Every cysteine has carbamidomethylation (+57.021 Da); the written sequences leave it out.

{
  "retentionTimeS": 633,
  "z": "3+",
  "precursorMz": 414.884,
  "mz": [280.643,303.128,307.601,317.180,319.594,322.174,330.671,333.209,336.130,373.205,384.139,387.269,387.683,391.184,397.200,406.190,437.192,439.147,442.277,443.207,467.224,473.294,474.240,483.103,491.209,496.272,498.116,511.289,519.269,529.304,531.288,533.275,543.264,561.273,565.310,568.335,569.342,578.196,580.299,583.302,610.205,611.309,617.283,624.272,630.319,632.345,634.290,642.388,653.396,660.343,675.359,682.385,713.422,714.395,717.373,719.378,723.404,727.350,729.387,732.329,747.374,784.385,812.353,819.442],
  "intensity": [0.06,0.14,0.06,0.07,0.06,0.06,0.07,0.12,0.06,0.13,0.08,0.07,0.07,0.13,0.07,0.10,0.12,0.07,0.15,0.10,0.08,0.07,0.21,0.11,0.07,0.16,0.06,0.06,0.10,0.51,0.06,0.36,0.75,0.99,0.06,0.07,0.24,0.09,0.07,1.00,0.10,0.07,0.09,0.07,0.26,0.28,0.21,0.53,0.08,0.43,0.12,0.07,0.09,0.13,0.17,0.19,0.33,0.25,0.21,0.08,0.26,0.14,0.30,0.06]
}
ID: YRPGSVSYVSK
Chance of being right: 99%
Other candidates: nothing close
Modifications: none; Molecular formula: C56H87N15O17; Calculated mass: 1241.6404 Da; Intensity explained: 43%; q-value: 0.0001; Protein's organism: Periconia digitata; Stretches of unproven order: Y1-G4, V9-K11
Fragment matches:
m/z 330.671: b(6)++
m/z 333.209: y(3)+
m/z 474.240: b(4)+
m/z 496.272: y(4)+
m/z 531.288: y(10)-H2O++
m/z 533.275: a(5)+
m/z 543.264: b(5)-H2O+
m/z 561.273: b(5)+
m/z 583.302: y(5)+
m/z 632.345: a(6)+
m/z 660.343: b(6)+
m/z 682.385: y(6)+
m/z 719.378: a(7)+
m/z 747.374: b(7)+

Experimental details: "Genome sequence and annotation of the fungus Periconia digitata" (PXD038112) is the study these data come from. Organism: Periconia digitata. Sample details: strain: Y3 (CNCM I-4278); material: mycelium. Proteins were proteolysed with trypsin. Mass spectrometer used: timsTOF Pro.